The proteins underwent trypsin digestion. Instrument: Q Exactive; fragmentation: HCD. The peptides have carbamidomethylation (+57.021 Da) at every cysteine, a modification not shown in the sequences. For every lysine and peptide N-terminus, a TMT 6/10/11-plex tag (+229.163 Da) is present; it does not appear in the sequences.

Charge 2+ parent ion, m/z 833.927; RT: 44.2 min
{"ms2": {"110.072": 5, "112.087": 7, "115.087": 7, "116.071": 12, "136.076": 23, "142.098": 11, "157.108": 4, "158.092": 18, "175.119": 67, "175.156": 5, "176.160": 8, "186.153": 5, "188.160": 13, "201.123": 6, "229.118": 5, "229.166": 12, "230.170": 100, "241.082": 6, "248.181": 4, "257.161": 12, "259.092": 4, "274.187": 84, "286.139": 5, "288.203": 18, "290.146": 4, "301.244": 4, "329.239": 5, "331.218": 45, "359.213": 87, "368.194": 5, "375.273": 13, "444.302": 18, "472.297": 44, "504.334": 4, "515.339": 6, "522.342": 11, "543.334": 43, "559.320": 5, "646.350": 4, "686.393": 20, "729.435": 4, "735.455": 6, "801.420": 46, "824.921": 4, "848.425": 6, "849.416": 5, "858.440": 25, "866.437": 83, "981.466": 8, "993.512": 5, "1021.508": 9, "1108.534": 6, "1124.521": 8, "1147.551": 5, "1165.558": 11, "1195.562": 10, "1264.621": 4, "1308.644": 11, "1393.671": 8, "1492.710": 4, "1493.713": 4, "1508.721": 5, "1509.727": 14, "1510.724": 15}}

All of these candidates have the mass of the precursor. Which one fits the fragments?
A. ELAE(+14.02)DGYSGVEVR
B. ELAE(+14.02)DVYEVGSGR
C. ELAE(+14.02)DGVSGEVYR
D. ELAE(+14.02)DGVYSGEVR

Which one? A, ELAE(+14.02)DGYSGVEVR.

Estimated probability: 0.90
Peak identities: 112.087 (immonium R-NH3), 136.076 (immonium Y), 157.108 (y1-H2O), 158.092 (y1-NH3), 175.119 (y1), 201.123 (int(VE-CO)), 229.118 (int(VE)), 230.170 (intact tag), 241.082 (int(E(+14.02)D-H2O)), 257.161 (y2-NH3), 259.092 (int(E(+14.02)D)), 274.187 (y2), 286.139 (int(GVE)), 331.218 (a1), 359.213 (b1), 444.302 (a2), 472.297 (b2), 515.339 (a3), 543.334 (b3), 559.320 (y5), 646.350 (y6), 686.393 (b4), 801.420 (b5), 824.921 (precursor-H2O 2+), 848.425 (y8-H2O), 849.416 (y8-NH3), 858.440 (b6), 866.437 (y8), 981.466 (y9), 993.512 (a7), 1021.508 (b7), 1108.534 (b8), 1124.521 (y10), 1147.551 (b9-H2O), 1165.558 (b9), 1195.562 (y11), 1264.621 (b10), 1308.644 (y12), 1393.671 (b11)